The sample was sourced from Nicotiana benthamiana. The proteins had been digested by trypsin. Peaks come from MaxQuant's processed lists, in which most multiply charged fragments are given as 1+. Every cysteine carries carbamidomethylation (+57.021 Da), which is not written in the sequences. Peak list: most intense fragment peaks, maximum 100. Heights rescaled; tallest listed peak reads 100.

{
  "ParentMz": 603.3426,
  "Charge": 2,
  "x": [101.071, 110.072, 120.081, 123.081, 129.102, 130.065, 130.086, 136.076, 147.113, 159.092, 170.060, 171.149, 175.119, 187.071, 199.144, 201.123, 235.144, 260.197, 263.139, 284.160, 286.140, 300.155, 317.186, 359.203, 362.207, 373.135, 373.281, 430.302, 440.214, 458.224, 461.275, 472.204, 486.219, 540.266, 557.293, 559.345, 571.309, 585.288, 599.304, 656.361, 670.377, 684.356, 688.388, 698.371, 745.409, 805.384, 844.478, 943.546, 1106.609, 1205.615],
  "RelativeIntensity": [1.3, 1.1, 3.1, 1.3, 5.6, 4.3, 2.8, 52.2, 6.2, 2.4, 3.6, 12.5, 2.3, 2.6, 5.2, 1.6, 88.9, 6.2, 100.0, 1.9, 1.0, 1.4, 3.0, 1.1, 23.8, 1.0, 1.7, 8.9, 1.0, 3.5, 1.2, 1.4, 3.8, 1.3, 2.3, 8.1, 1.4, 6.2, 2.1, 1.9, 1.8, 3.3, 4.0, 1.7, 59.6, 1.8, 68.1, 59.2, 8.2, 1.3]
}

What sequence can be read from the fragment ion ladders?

Precursor m/z 603.3426, charge 2+, neutral mass 1204.671 Da.

For the y series, read from the C-terminus and start from water plus a proton (19.018):
y1 147.113: +128.095 = K
y2 260.197: +113.084 = L/I
y3 373.281: +113.084 = L/I
y4 430.302: +57.021 = G
y5 559.345: +129.043 = E
y6 688.388: +129.043 = E
y7 745.409: +57.021 = G
y8 844.478: +99.069 = V
y9 943.546: +99.068 = V
y10 1106.609: +163.063 = Y
What remains between the final y ion and the whole peptide (MH+)? 99.07 = V

The b-ion series, read from the N-terminus, with a start of 1.007 (one proton):
b2 263.139: +262.132 = a gap that may be V + Y (this step gives no order)
b3 362.207: +99.068 = V
b4 461.275: +99.068 = V

The peptide in the match is VYVVGEEGILK, at 1204.670 Da by calculation. The ladders do not distinguish L from I.

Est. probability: 0.99
Fragment ions: y1-H2O at 129.102 | y1-NH3 at 130.086 | Imm-Y at 136.076 | y1 at 147.113 | VV-CO internal at 171.149 | GE internal at 187.071 | VV internal at 199.144 | a2 at 235.144 | y2 at 260.197 | b2 at 263.139 | VGE internal at 286.140 | EGI internal at 300.155 | b3 at 362.207 | GEEG internal at 373.135 | y3 at 373.281 | y4 at 430.302 | b4 at 461.275 | y5 at 559.345 | y6-H2O at 670.377 | y6 at 688.388 | y7 at 745.409 | y8 at 844.478 | y9 at 943.546 | y10 at 1106.609